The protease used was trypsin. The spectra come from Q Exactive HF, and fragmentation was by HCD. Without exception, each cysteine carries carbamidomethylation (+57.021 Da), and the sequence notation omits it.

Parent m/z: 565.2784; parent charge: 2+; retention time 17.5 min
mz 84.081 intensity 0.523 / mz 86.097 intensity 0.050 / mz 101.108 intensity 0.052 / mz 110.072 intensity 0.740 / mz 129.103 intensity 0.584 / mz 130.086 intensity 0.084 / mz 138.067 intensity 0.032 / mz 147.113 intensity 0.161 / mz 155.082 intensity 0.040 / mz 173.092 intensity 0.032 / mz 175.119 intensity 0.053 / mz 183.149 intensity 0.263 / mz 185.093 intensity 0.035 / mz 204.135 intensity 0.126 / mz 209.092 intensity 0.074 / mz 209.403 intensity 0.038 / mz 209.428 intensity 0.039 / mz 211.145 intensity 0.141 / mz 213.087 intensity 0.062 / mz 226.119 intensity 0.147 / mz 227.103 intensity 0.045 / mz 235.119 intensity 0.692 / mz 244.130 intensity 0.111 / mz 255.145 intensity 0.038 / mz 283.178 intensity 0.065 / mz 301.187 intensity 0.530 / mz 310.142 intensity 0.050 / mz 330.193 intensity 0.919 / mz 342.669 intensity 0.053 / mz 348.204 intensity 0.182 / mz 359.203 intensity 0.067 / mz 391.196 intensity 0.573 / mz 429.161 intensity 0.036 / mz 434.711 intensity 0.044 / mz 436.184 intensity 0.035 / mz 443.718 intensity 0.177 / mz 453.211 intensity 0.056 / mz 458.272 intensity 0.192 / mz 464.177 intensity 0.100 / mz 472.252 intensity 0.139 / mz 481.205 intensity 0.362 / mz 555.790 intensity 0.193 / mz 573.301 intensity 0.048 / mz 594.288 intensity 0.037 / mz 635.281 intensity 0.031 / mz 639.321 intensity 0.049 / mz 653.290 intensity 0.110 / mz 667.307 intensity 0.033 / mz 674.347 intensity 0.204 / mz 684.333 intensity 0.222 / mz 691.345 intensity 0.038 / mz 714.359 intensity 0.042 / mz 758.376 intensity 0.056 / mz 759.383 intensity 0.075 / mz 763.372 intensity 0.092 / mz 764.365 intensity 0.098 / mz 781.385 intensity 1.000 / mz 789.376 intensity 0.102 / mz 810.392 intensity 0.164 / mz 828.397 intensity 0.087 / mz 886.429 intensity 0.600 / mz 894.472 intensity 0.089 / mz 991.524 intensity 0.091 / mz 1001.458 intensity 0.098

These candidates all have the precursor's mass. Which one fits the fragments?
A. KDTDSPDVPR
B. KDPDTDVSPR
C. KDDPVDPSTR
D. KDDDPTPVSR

It's B: KDPDTDVSPR. Matches among the b and y ions: 5 for A, 10 for B, 6 for C and 7 for D.

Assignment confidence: confident
Marked peaks:
* 175.119 = y1
* 359.203 = y3
* 458.272 = y4
* 573.301 = y5
* 674.347 = y6
* 789.376 = y7
* 886.429 = y8
* 443.718 = y8(2+)
* 1001.458 = y9
* 244.130 = b2
* 255.145 = y2-NH3
* 434.711 = y8-H2O(2+)
* 226.119 = b2-H2O
* 227.103 = b2-NH3
* 101.108 = a1
* 84.081 = immonium K-NH3